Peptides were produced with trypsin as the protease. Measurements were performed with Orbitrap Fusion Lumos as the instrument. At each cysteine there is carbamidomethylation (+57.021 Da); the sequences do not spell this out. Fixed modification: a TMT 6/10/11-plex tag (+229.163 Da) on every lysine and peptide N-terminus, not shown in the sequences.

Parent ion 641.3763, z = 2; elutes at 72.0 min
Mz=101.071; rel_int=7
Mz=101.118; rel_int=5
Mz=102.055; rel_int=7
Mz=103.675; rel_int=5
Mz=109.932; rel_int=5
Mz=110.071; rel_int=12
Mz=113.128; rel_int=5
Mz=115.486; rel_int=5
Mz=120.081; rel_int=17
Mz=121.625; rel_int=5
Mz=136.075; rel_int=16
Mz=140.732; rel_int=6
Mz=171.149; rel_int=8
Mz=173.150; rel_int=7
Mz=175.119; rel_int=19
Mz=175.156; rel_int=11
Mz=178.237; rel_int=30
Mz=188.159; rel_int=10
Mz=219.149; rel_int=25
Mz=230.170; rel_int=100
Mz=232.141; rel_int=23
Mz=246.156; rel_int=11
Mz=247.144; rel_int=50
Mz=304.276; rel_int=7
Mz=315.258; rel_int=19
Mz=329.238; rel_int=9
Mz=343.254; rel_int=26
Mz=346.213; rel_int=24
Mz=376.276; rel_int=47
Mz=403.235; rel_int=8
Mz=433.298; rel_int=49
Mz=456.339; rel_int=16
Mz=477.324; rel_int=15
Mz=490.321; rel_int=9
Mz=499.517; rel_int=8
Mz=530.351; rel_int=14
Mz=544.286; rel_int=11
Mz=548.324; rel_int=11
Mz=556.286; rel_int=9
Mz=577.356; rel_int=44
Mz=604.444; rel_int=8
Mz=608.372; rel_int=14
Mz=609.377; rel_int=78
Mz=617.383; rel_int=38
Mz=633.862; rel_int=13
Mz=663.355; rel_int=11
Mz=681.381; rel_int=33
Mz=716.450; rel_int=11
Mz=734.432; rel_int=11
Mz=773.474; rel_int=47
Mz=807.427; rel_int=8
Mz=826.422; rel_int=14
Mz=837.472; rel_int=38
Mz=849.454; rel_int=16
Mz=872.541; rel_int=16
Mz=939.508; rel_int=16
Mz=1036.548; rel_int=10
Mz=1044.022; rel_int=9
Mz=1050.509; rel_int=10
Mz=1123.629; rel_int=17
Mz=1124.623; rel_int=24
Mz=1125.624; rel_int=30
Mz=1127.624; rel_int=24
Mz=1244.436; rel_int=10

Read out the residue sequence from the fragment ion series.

For precursor m/z 641.3763 and charge 2+: neutral mass 1280.738 Da.

Reading from the C-terminal end, the y series starts at water plus a proton (19.018):
y1 376.276: +357.258 = K(+229.16)
y2 433.298: +57.022 = G
y3 548.324: +115.026 = D
y4 663.355: +115.031 = D
y5 826.422: +163.067 = Y
y6 939.508: +113.086 = L/I
Step from the last y ion to MH+: 342.24 = L/I with the terminal +229.16

b series, N-terminal end first, starting from the mass of a proton (1.007):
b1 343.254: +342.247 = L/I with the terminal +229.16
b2 456.339: +113.085 = L/I
b4 734.432: +278.093 = a mass that would fit D + Y, or F + M, or M + M(+15.99)
b5 849.454: +115.022 = D
From the last b ion to the whole peptide (MH+, less water): 414.28 = a mass that would fit G + K(+229.16)

The sequence assigned to this spectrum is ILYDDGK, and its computed mass is 1280.738 Da. Telling L from I takes more than these masses.

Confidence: confident, 99%
Marked peaks: 376.28 (y1+), 433.30 (y2+), 548.32 (y3+), 663.36 (y4+), 826.42 (y5+), 939.51 (y6+), 343.25 (b1+), 456.34 (b2+), 734.43 (b4+), 849.45 (b5+), 315.26 (a1+), 136.08 (imm Y), 230.17 (cleaved tag)